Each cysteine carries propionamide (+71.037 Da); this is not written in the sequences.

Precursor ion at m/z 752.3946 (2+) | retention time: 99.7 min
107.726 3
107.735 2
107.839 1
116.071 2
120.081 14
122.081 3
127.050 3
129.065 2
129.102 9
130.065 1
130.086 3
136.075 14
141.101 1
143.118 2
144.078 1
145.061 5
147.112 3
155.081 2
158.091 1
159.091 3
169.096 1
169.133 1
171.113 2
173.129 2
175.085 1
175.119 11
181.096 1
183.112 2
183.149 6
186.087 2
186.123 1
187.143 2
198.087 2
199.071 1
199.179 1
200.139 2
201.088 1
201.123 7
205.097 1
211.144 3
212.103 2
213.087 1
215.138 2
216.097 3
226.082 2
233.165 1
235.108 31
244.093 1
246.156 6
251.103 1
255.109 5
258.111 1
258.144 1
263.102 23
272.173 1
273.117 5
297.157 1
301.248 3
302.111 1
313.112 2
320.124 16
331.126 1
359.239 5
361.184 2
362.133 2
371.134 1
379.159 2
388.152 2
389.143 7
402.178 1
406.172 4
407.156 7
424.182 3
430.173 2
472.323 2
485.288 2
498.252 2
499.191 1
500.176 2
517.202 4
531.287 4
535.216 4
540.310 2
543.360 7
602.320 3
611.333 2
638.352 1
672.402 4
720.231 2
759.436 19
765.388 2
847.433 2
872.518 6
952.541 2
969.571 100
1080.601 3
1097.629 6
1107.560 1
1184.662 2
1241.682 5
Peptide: DFGSQPISEALIAR
Match probability: 99%
Molecular formula: C66H106N18O22; Theoretical neutral mass: 1502.7729 Da; Matched intensity: 73%; Bonds covered: 12 of 13; Protein match: Tryptophan--tRNA ligase, cytoplasmic (PANT1444_LOCUS5447, A0A7S0E8S0); Order not fixed by the main ion series: D1-F2
Fragment ions: 175.119 y1, 246.156 y2, 359.239 y3, 472.323 y4, 543.360 y5, 672.402 y6, 759.436 y7, 872.518 y8, 969.571 y9, 485.288 y9 2+, 1097.629 y10, 1184.662 y11, 1241.682 y12, 263.102 b2, 320.124 b3, 407.156 b4, 535.216 b5, 158.091 y1-NH3, 952.541 y9-NH3, 1080.601 y10-NH3, 540.310 y10-H2O 2+, 302.111 b3-H2O, 389.143 b4-H2O, 517.202 b5-H2O, 235.108 a2, 379.159 a4, 127.050 internal GS-H2O, 145.061 internal GS, 173.129 internal IS-CO, 183.112 internal IS-H2O, 183.149 internal PI-CO, 198.087 internal SQ-H2O, 201.088 internal EA, 201.123 internal IS, 205.097 internal FG, 211.144 internal PI, 216.097 internal SQ, 255.109 internal GSQ-H2O, 273.117 internal GSQ, 498.252 internal PISEA, 120.081 imm. F

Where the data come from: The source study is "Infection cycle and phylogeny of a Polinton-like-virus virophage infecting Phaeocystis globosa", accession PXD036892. Sample conditions: method: Q Exactive HF. The proteins were cleaved with trypsin. Precursor fragmentation: HCD.